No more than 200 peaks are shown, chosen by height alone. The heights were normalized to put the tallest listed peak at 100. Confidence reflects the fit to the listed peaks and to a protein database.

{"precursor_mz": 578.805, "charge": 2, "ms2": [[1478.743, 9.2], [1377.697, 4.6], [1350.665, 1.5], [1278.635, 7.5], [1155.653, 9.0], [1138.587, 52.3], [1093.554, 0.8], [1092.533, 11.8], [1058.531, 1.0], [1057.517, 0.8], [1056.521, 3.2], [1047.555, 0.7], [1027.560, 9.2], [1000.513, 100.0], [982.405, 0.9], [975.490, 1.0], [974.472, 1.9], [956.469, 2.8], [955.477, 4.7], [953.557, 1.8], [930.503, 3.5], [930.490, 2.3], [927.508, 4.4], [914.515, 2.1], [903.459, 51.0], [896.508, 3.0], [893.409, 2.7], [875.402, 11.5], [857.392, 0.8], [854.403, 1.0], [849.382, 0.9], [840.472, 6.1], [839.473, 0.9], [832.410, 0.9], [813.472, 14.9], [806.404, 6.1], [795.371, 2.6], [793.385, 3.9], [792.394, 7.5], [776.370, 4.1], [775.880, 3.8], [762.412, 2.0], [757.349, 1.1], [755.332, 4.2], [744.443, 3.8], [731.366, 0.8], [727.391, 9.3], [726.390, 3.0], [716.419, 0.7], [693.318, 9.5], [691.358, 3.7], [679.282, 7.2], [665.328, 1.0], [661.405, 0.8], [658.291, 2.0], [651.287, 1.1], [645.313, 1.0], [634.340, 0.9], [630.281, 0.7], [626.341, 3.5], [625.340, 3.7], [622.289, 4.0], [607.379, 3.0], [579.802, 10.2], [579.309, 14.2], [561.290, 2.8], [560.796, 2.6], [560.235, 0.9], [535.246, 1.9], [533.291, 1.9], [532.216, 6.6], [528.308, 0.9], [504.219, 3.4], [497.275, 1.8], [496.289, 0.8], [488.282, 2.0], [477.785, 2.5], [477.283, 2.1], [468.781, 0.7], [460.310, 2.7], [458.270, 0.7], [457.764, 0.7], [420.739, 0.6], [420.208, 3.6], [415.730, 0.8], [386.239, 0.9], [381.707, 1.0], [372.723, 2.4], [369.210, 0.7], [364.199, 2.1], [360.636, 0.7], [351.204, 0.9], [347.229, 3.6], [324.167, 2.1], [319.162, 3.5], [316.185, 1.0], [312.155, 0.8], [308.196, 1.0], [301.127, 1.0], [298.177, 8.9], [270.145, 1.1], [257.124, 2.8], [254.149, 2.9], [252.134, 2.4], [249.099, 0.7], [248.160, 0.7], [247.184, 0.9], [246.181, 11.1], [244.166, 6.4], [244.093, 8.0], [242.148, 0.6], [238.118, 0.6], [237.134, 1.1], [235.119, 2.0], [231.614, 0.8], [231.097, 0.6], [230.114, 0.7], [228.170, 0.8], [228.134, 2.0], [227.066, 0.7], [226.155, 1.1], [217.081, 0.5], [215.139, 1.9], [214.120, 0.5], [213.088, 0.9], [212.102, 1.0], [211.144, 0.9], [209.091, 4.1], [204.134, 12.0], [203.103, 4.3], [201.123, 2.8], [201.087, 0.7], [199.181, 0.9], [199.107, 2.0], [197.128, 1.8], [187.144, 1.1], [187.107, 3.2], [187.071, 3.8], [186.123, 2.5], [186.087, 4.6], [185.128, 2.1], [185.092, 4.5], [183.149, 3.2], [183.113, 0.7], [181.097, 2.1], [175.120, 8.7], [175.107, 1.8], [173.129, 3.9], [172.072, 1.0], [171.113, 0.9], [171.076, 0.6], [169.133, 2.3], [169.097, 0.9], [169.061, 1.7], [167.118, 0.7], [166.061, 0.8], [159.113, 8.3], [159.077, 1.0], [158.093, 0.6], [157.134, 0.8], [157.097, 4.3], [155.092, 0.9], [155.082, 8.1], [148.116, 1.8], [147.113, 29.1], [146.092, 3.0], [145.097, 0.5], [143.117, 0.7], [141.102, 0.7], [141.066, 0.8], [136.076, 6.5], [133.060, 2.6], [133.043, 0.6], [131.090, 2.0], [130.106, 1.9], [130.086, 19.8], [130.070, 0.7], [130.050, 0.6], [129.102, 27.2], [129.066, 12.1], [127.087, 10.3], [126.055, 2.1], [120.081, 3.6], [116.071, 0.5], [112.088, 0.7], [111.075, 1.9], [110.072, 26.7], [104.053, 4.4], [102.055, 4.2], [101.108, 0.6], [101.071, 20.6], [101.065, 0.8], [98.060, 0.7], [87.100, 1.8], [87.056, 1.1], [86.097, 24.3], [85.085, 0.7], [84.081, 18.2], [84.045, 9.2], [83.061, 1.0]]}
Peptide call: VGPPIASC(+57.02)EVK [0.99]
Mods: carbamidomethylation on C8
Formula: C50H85N13O16S
Calculated monoisotopic mass: 1155.5958 Da
Matched intensity: 37%
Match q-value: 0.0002
Measured neutral mass: 1155.595 Da
What each peak is: 147.113 y1 +K, 246.181 y2 +V, 622.289 y5 +SC(+57.02)E, 693.318 y6 +A, 806.404 y7 +I, 903.459 y8 +P, 1000.513 y9 +P, 157.097 b2 +VG, 254.149 b3 +P, 351.204 b4 +P, 130.086 y1-NH3, 228.170 y2-H2O, 893.409 b9-H2O, 129.102 a2, 226.155 a3, 252.134 internal GPP, 308.196 internal PPI, 369.210 internal PIAS, 84.045 Imm-E-H2O, 84.081 Imm-K-NH3, 86.097 Imm-L/I, 101.108 Imm-K, 102.055 Imm-E, 133.043 Imm-C(cam), 85.085 Imm-K-NH3+i, 87.100 Imm-L/I+i, 131.090 y1-NH3+i, 148.116 y1+i, 247.184 y2+i
Probable second peptide in the scan: EPGEHFLTVK/2 at m/z 578.80, with 347.229 y3, 460.310 y4, 607.379 y5, 744.443 y6, 930.503 y8, 1027.560 y9

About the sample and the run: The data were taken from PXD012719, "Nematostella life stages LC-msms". Organism of origin: Nematostella vectensis. Digested with trypsin. Acquisition instrument: Q Exactive. Charge deconvolution was applied to those fragments whose charge was readable.